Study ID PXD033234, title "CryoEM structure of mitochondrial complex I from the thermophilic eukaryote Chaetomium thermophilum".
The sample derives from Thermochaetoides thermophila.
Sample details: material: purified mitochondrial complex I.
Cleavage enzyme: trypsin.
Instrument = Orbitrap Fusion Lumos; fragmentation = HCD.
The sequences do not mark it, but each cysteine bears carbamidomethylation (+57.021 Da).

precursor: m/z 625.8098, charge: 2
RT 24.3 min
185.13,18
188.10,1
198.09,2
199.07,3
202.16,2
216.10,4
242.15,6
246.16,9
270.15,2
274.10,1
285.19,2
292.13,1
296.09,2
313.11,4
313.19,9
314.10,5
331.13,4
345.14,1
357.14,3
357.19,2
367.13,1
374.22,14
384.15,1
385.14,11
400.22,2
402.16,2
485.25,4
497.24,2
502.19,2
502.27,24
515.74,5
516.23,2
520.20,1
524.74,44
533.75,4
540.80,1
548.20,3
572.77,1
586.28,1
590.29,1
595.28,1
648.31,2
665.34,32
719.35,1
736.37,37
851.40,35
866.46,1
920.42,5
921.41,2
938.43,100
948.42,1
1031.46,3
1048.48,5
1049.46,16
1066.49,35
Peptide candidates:
- ALQSDAYQQAR	0.99
Modified residues: none
Precursor error: -0.1 ppm
Matched intensity: 89%
Observed mass: 1249.605 Da
Fragment assignments: 246.16 is y2 | 374.22 is y3 | 502.27 is y4 | 665.34 is y5 | 736.37 is y6 | 851.40 is y7 | 938.43 is y8 | 1066.49 is y9 | 533.75 is y9++ | 590.29 is y10++ | 185.13 is b2 | 313.19 is b3 | 400.22 is b4 | 586.28 is b6 | 357.19 is y3-NH3 | 485.25 is y4-NH3 | 648.31 is y5-NH3 | 719.35 is y6-NH3 | 920.42 is y8-H2O | 921.41 is y8-NH3 | 1048.48 is y9-H2O | 1049.46 is y9-NH3 | 524.74 is y9-H2O++ | 497.24 is b5-H2O | 285.19 is a3 | 188.10 is internal QS-CO | 198.09 is internal QS-H2O | 216.10 is internal QS | 242.15 is internal LQ | 274.10 is internal SDA | 292.13 is internal YQ | 313.11 is internal QSD-H2O | 331.13 is internal QSD | 402.16 is internal QSDA